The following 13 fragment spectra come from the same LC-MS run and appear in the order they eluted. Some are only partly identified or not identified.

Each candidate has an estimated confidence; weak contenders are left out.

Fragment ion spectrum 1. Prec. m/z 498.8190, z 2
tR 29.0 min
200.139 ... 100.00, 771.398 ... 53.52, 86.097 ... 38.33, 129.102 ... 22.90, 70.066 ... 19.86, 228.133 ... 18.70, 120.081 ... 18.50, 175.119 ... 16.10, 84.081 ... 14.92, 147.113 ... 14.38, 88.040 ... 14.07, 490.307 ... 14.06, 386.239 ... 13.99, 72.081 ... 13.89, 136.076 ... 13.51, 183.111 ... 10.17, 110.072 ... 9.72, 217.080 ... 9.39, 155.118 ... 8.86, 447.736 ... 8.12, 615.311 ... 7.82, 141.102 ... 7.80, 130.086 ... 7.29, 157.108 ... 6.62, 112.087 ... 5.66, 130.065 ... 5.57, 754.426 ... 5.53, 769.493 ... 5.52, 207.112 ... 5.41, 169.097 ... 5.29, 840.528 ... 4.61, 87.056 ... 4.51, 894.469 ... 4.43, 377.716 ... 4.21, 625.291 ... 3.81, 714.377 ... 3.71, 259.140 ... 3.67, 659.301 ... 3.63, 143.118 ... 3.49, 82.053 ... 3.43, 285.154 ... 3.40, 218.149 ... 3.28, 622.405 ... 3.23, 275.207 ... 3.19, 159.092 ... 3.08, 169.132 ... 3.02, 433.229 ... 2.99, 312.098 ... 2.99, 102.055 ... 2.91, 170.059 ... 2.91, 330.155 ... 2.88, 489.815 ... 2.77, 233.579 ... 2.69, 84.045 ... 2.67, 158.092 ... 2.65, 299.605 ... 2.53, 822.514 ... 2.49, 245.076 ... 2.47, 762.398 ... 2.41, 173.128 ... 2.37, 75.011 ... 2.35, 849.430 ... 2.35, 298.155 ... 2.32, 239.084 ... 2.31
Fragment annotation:
70.066	Imm-P
72.081	Imm-V
86.097	Imm-L/I
112.087	Imm-R-17
157.108	y1-18
158.092	y1-17
175.119	y1
259.140	y2-17
489.815	parent-18^2+
490.307	parent-17^2+
622.405	b6
769.493	y7
822.514	b8
840.528	y8
Matches:
1) RAPIIAVTR (fair, 70%)

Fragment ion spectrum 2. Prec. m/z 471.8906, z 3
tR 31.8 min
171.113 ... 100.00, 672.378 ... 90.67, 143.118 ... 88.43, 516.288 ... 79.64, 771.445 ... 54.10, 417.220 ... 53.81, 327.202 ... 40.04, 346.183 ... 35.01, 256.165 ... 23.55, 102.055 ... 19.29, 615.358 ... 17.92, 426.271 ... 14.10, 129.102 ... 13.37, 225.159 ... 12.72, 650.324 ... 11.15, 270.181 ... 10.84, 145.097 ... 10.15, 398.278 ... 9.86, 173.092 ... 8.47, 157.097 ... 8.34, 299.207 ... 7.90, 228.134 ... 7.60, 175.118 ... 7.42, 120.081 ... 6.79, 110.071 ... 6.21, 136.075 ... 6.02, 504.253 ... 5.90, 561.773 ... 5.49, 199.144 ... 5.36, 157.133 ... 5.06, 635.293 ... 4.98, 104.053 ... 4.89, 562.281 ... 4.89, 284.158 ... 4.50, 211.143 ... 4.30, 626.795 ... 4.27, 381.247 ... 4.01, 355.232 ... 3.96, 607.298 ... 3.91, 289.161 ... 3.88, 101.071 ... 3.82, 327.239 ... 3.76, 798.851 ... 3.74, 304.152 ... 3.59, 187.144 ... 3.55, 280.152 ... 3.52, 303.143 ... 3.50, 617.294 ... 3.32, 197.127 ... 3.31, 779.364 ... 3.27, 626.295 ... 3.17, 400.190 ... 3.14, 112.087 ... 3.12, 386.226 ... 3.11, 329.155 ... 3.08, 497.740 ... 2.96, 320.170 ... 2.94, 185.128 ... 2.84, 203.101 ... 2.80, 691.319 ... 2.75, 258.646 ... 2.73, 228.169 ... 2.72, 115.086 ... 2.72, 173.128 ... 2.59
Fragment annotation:
102.055	Imm-E
104.053	Imm-M
112.087	Imm-R-17
136.075	Imm-Y
203.101	y2
303.143	b2-17
320.170	b2
417.220	b3
504.253	b4
607.298	a5
635.293	b5
650.324	y6
779.364	y7
Matches:
1) YRPSMEGYRAPS (fair, 70%)

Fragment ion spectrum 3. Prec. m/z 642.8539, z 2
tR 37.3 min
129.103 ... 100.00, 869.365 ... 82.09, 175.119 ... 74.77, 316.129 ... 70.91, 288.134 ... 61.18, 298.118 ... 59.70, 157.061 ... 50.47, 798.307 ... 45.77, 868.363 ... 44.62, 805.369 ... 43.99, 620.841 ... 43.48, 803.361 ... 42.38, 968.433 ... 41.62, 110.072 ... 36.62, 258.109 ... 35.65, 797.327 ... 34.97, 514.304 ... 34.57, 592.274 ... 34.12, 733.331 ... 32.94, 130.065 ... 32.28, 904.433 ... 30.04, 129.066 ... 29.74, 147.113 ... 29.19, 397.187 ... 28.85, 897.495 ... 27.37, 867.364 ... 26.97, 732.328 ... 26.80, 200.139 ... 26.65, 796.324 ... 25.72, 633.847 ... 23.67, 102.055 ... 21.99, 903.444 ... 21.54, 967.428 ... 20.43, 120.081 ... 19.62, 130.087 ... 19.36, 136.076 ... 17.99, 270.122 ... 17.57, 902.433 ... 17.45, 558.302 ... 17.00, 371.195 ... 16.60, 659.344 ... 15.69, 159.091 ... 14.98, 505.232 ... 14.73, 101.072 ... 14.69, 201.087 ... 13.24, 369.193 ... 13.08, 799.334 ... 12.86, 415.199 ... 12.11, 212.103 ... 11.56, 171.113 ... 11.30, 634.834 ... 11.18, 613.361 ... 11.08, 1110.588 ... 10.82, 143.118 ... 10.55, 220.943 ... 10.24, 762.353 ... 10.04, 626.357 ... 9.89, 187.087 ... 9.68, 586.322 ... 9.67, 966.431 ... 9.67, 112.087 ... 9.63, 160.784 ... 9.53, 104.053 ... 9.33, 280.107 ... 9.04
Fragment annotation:
101.072	a2
102.055	Imm-E
112.087	Imm-R-17
129.066	b2
175.119	y1
258.109	b3
371.195	b4
514.304	y9^2+
558.302	y5
626.357	b6
633.847	parent-18^2+
659.344	y6
897.495	y8-17
1110.588	b11
Matches:
1) GAEIVRTPTNAR (firm, 99%)
Elemental formula: C53H93N19O18 | Share of listed intensity explained: 20% | Species: Homo sapiens | Peptide ends: one end was not made by the enzyme

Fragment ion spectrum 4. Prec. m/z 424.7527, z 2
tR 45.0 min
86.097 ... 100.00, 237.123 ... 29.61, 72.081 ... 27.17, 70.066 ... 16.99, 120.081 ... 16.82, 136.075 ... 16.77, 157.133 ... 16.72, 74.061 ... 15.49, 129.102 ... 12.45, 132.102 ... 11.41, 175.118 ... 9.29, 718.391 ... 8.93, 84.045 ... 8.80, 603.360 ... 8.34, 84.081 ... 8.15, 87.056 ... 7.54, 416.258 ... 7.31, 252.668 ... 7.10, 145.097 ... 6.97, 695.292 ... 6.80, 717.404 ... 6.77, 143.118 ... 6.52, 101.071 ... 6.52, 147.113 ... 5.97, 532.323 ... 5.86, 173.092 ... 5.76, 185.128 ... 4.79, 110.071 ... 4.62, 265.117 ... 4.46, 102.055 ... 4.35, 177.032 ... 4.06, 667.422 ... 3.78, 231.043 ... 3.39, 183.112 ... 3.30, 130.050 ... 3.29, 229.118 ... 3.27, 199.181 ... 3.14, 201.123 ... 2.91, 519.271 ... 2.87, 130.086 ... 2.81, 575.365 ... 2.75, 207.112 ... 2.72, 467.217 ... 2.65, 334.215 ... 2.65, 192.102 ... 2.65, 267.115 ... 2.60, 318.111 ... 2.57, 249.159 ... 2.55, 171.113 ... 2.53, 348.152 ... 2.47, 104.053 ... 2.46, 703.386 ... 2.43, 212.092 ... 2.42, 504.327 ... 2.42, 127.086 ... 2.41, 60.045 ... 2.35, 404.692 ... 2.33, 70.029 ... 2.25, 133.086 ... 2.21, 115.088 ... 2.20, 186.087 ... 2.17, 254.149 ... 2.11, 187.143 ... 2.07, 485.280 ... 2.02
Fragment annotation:
72.081	Imm-V
86.097	Imm-L/I
87.056	Imm-N
132.102	y1
136.075	Imm-Y
143.118	VA-28 internal
171.113	VA internal
186.087	AN internal
229.118	y2-17
504.327	a4
532.323	b4
575.365	a5
603.360	b5
717.404	b6
718.391	y6-17
Matches:
1) LRYVANL (tentative, 40%)

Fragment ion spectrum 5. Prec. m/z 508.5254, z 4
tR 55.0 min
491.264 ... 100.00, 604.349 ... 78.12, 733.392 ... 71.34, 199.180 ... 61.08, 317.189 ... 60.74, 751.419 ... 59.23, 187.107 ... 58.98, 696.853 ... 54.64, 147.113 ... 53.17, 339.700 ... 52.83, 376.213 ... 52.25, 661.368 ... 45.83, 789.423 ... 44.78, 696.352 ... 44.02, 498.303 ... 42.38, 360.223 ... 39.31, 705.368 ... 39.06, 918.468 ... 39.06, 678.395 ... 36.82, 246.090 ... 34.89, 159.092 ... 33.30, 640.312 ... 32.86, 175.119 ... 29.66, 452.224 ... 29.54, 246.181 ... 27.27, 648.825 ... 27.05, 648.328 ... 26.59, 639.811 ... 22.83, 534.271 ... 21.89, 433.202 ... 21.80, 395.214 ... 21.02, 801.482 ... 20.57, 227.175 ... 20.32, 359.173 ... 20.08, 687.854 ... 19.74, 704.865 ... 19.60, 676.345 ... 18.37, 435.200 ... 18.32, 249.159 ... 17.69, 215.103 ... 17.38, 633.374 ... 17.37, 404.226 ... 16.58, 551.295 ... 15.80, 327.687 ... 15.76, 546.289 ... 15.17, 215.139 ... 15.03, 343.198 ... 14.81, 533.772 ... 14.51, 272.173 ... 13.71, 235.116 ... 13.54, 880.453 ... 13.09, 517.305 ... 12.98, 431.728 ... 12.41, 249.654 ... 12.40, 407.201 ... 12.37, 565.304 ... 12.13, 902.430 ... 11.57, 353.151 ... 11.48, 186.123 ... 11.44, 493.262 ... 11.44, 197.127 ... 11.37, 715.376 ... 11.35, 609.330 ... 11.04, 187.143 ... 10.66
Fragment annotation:
159.092	Imm-W
175.119	y1
327.687	y5^2+
343.198	ITQ internal
353.151	b3
376.213	b7^2+
404.226	y3
431.728	y7-18^2+
435.200	b4-17
452.224	b4
517.305	y4
533.772	y8^2+
534.271	b5-17
551.295	b5
733.392	b7-18
751.419	b7
880.453	y7
Matches:
1) QSHVVLSTLWEPHITQR (firm, 99%)
Elemental formula: C91H143N27O26 | Share of listed intensity explained: 24% | Species: Homo sapiens | Peptide ends: one end was not made by the enzyme

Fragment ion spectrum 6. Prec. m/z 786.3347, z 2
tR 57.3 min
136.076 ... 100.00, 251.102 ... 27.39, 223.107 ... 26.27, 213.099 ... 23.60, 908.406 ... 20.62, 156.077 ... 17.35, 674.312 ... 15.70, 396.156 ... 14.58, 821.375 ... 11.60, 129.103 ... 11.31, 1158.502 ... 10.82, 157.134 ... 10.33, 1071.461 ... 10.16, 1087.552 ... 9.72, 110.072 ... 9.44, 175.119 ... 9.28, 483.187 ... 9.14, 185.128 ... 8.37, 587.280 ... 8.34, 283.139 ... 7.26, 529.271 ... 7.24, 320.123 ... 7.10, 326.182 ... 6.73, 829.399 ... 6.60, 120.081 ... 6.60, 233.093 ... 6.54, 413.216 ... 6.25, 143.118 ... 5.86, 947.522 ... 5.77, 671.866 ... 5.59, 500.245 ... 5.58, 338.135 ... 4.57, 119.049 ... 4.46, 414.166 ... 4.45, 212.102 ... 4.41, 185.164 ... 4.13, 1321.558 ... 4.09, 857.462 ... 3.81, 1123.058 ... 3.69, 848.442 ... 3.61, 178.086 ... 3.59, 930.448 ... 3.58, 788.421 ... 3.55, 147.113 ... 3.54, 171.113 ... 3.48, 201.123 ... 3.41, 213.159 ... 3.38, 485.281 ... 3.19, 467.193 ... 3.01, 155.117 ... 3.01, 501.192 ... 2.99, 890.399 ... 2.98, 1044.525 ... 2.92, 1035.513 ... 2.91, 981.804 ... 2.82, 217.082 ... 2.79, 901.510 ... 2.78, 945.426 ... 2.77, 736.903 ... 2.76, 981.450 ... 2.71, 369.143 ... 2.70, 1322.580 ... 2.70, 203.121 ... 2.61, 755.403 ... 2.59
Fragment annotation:
110.072	Imm-H
120.081	Imm-F
136.076	Imm-Y
143.118	IG-28 internal
156.077	y1
171.113	IG internal
201.123	SI internal
213.099	y2
223.107	a2
233.093	b2-18
251.102	b2
320.123	SYS-18 internal
326.182	y3
338.135	SYS internal
396.156	b3-18
413.216	y4
414.166	b3
483.187	b4-18
500.245	y5
501.192	b4
587.280	y6
674.312	y7
821.375	y8
890.399	y9-18
908.406	y9
1071.461	y10
1158.502	y11
1321.558	y12
Matches:
1) YSYSYSFSSSSIGH (firm, 99%)
Elemental formula: C71H94N16O25 | Share of listed intensity explained: 69% | Species: Homo sapiens | Peptide ends: one end was not made by the enzyme

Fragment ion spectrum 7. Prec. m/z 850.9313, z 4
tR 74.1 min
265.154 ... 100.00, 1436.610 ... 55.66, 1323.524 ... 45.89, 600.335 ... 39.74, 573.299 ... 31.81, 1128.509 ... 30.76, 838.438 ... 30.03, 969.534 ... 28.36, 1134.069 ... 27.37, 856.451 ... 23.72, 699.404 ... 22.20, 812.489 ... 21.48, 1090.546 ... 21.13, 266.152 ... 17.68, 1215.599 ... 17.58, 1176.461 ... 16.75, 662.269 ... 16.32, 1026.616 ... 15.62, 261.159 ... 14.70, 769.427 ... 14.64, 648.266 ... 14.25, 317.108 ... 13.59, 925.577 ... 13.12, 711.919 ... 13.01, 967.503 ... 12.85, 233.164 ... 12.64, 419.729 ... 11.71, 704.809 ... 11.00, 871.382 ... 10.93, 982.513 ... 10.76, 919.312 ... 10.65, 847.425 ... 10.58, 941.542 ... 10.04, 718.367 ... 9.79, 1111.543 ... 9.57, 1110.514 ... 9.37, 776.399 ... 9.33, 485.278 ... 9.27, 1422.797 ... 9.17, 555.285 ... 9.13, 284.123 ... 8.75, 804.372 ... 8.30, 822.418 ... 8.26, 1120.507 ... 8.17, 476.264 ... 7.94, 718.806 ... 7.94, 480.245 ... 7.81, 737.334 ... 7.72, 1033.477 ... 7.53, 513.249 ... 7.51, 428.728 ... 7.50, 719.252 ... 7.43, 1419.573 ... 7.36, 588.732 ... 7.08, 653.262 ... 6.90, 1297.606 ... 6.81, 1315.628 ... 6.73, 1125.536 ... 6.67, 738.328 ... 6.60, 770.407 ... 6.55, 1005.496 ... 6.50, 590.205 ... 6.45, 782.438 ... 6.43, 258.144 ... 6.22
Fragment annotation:
258.144	SVA internal
419.729	b8-18^2+
428.728	b8^2+
476.264	b9-18^2+
485.278	b9^2+
555.285	b5-18
573.299	b5
769.427	b7
804.372	b15^2+
838.438	b8-18
856.451	b8
941.542	a9
967.503	y8
969.534	b9
1090.546	y20^2+
1110.514	b21^2+
1125.536	y21-17^2+
1134.069	y21^2+
1215.599	y22^2+
1315.628	y24^2+
Matches:
1) RDTVTPVSIYSGDESVASHFALVTAYEDIKK selected as M+2 (good, 90%)
Elemental formula: C151H236N38O51 | Share of listed intensity explained: 30% | Species: Homo sapiens

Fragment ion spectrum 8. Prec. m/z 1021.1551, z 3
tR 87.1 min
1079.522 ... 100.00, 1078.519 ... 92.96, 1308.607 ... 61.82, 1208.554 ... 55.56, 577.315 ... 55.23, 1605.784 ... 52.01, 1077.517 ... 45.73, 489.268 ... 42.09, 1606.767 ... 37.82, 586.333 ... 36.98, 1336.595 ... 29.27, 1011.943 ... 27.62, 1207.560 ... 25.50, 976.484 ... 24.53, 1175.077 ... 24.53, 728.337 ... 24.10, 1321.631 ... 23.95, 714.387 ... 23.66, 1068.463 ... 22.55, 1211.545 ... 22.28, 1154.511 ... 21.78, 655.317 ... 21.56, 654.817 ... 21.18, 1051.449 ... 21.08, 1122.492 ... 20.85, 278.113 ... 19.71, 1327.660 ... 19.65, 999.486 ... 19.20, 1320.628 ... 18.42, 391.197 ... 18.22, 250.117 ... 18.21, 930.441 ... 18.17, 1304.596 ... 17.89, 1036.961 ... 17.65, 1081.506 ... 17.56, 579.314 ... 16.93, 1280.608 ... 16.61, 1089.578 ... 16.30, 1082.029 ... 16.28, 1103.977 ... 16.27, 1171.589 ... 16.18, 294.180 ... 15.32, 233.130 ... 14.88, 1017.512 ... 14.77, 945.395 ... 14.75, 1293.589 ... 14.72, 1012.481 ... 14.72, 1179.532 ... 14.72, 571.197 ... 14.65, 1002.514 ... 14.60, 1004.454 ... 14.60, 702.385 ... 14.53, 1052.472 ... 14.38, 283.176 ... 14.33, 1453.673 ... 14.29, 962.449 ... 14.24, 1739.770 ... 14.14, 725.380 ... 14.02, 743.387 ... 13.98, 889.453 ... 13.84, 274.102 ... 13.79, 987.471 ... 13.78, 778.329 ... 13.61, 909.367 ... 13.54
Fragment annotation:
274.102	b3
654.817	b12^2+
655.317	b12^2+ 13C
725.380	b7-18
728.337	b13^2+
743.387	b7
999.486	parent-64^3+
1171.589	b11
1207.560	y21-17^2+
1211.545	y10
1308.607	y11
1605.784	y14
Matches:
1) SADVEKLADELHM(ox)PSLPEMMFGDNVLR selected as M+1 (fair, 80%)

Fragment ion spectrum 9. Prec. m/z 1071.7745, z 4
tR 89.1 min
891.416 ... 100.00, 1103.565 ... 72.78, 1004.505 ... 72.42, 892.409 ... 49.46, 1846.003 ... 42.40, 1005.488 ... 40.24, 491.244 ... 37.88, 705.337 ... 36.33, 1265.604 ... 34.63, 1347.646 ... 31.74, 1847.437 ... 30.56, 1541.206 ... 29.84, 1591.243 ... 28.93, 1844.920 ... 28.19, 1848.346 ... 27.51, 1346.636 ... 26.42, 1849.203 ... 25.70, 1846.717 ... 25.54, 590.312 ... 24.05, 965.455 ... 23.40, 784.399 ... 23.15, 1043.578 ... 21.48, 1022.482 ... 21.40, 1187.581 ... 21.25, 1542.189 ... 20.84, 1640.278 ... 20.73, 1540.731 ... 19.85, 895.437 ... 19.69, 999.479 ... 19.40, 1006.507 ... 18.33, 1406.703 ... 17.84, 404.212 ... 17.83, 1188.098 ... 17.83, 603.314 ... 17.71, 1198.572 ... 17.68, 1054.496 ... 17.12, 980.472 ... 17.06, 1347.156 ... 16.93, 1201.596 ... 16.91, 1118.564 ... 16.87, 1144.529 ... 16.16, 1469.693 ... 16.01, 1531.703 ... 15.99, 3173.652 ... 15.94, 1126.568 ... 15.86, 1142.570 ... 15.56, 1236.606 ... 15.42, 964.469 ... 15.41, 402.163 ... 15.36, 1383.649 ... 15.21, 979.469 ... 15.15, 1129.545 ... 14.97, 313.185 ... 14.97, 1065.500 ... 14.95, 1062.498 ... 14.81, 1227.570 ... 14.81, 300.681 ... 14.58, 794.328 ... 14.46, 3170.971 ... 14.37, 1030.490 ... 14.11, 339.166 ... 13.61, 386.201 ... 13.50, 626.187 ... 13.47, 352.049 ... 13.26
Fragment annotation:
386.201	y3-18
404.212	y3
491.244	y4
590.312	y5
705.337	y6
891.416	y7
1004.505	y8
1103.565	y9
1201.596	b21^2+
1346.636	b11
1347.156	b24^2+
1347.646	b24^2+ 13C
1541.206	b28^2+
1640.278	b30^2+
Matches:
1) LGM(ox)PMCLRLWQ(deam)ADCSSRPLLLAGYEDGSVVLWDVSEQK selected as M+1 (fair, 80%)
2) LGMPM(ox)CLRLWQADCSSRPLLLAGYEDGSVVLWDVSEQK selected as M+2 (speculative, 5%)
Species: Homo sapiens

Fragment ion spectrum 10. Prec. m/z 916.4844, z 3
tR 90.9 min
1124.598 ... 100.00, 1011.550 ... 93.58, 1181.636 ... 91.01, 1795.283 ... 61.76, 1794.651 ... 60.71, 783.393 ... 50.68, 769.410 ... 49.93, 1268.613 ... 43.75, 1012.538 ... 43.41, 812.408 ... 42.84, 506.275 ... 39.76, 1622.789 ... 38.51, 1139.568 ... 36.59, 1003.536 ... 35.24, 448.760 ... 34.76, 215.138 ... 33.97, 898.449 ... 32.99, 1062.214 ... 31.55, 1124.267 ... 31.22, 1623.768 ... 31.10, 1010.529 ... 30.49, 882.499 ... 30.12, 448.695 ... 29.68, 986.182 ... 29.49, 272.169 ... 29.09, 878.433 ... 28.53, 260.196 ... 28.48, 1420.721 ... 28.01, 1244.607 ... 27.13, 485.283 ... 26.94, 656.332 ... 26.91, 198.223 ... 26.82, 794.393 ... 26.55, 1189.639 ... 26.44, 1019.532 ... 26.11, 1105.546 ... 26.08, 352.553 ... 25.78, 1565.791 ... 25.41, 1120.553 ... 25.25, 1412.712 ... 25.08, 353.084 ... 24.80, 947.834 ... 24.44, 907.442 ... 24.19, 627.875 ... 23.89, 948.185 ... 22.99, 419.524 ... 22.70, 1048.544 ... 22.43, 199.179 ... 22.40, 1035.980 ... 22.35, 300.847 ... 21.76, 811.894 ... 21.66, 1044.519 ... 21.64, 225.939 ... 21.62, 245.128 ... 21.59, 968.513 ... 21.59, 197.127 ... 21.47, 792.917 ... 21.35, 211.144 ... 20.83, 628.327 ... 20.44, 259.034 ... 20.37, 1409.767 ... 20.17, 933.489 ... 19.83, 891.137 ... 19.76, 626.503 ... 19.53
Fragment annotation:
260.196	y2
506.275	b9^2+
656.332	b6
769.410	b7
783.393	y13^2+
811.894	y14^2+
882.499	b8
1010.529	y8
1011.550	b9
1139.568	y9
1181.636	b11
1268.613	y10
1565.791	y13
1622.789	y14
Matches:
1) LGRDDVLLELGPSIEEDCQKYILK selected as M+1 (good, 90%)
Elemental formula: C121H200N30O40S | Share of listed intensity explained: 30% | Species: Homo sapiens

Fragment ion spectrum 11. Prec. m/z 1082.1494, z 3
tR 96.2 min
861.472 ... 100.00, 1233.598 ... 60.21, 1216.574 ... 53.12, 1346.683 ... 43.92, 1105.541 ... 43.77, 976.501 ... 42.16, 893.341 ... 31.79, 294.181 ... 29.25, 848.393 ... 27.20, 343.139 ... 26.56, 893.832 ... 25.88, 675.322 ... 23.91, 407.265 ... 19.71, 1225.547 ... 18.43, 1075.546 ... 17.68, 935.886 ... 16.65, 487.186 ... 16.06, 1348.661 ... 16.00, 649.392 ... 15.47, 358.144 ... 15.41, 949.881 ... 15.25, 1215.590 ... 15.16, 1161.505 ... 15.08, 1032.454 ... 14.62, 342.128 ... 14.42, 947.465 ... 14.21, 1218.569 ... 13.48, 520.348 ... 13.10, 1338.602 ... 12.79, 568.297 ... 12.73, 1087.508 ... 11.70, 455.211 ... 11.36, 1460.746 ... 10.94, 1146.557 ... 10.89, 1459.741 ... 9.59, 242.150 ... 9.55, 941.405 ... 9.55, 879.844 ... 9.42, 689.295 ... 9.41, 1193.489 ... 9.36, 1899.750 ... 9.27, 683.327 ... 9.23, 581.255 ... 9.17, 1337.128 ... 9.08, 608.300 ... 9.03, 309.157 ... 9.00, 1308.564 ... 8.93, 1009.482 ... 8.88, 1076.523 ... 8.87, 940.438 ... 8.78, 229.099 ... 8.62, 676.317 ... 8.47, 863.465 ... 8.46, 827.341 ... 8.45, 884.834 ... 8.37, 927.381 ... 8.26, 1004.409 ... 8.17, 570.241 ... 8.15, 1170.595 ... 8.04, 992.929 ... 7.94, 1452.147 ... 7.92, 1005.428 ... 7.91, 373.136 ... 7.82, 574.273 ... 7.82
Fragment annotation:
242.150	IQ internal
294.181	y2
309.157	PPN internal
342.128	EDP internal
373.136	QED internal
407.265	y3
455.211	PDEL internal
520.348	y4
568.297	PDELL internal
574.273	PPNHQ internal
608.300	y10-18^2+
649.392	y5
675.322	PPNHQT internal
861.472	y7
884.834	b15-17^2+
893.341	b15^2+
949.881	b16^2+
976.501	y8
1105.541	y9
1215.590	y10-18
1216.574	y10-17
1233.598	y10
1346.683	y11
Matches:
1) S(-h2o)CWPPNHQTPM(ox)EEFCIIQEDPDELLFK (speculative, 10%)
2) SCWPPNHQTPM(ox)E(-h2o)EFCIIQEDPDELLFK (speculative, 10%)
3) SCWPPNHQTPM(ox)EE(-h2o)FCIIQEDPDELLFK (speculative, 10%)
4) SCWPPNHQT(-h2o)PM(ox)EEFCIIQEDPDELLFK (speculative, 10%)
Too few site-determining ions to place the modification firmly.

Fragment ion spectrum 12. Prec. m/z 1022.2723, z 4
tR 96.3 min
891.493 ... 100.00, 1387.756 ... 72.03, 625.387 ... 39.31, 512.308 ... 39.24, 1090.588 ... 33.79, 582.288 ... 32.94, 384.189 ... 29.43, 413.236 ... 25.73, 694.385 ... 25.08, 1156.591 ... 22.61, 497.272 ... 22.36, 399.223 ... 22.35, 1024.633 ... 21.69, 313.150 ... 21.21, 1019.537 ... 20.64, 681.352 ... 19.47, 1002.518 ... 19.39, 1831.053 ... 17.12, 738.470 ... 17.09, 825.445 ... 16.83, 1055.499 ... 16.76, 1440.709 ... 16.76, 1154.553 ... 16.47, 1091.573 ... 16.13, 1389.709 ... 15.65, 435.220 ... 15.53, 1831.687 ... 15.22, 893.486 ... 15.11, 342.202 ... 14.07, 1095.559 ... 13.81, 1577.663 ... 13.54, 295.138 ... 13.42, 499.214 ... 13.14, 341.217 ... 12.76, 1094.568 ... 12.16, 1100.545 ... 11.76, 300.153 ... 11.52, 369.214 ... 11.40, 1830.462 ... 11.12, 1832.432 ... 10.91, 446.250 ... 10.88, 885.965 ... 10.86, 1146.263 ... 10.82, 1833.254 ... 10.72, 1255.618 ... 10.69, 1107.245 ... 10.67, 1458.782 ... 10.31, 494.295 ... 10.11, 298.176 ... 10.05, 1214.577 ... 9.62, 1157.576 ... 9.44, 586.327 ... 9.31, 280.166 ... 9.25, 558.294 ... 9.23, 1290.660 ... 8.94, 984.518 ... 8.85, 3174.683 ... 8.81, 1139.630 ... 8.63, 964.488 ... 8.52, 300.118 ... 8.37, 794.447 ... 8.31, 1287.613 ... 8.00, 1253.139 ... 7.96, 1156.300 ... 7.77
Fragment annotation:
280.166	PSL-18 internal
295.138	PSQ-18 internal
298.176	PSL internal
300.118	DPS internal
300.153	DLA internal
313.150	PSQ internal
342.202	b3
369.214	APSL internal
384.189	PSQA internal
399.223	DLAV internal
413.236	b4
435.220	y4
446.250	y8^2+
494.295	b5-18
497.272	PSLAQ internal
512.308	b5
582.288	y5
625.387	b6
681.352	y6
694.385	y13^2+
738.470	b7
794.447	y7
885.965	y17^2+
891.493	y8
1002.518	y9-17
1019.537	y9
1024.633	b10
1090.588	y10
1091.573	b21-18^2+
1100.545	b21^2+
1387.756	y13
1458.782	y14
Matches:
1) IDLAVLLGKTPSTMENDSSNLDPSQAPSLAQPLVFSNSK selected as M+1 (fair, 65%)
2) IDLAVLLGKTPSTMEN(deam)DSSNLDPSQAPSLAQPLVFSNSK (speculative, 10%)
3) IDLAVLLGKTPSTMENDSSN(deam)LDPSQAPSLAQPLVFSNSK (speculative, 5%)
Species: Homo sapiens

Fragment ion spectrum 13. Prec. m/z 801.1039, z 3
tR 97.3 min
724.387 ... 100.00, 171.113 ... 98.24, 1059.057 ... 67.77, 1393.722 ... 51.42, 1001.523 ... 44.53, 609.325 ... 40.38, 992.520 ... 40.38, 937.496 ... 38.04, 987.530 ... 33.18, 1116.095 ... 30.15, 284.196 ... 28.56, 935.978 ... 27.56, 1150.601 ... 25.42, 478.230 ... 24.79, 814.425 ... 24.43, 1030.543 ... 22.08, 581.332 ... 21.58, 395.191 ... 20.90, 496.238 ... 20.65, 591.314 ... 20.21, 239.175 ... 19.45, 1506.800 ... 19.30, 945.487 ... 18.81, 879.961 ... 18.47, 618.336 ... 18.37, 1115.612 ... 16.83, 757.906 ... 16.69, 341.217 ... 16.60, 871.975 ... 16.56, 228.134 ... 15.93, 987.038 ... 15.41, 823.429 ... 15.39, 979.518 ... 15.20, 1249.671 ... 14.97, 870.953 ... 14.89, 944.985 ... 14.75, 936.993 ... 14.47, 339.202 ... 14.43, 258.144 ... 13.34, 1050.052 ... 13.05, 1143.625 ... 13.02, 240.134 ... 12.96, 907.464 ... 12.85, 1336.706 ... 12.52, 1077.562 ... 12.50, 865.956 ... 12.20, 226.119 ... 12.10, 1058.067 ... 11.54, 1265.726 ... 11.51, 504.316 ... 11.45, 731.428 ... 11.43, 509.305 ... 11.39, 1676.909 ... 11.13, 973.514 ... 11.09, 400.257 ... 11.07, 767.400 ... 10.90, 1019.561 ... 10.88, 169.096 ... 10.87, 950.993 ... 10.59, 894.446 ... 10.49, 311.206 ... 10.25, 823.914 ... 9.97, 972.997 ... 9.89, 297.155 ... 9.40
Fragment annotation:
171.113	b2
240.134	LGS-18 internal
258.144	LGS internal
284.196	b3
341.217	b4
395.191	PPAE internal
496.238	PPAET internal
509.305	b6-18
609.325	y6-18
724.387	y7
871.975	y16^2+
937.496	y17^2+
987.038	y18^2+
1030.543	y19^2+
1050.052	y20-18^2+
1059.057	y20^2+
1077.562	b21-18^2+
1115.612	y21^2+
1676.909	b16
Matches:
1) GLLGSVMLDLDVLRGHPPAETLP selected as M+1 (good, 90%)
Elemental formula: C107H178N28O32S | Share of listed intensity explained: 42% | Species: Homo sapiens

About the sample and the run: The sample is from Homo sapiens. Sample conditions: strain: HEK293; material: cell lysate; extract: GFP-Trap affinity pull-down. Enzyme: trypsin. The mass spectrometer used was Q Exactive HF-X, with HCD as the fragmentation method.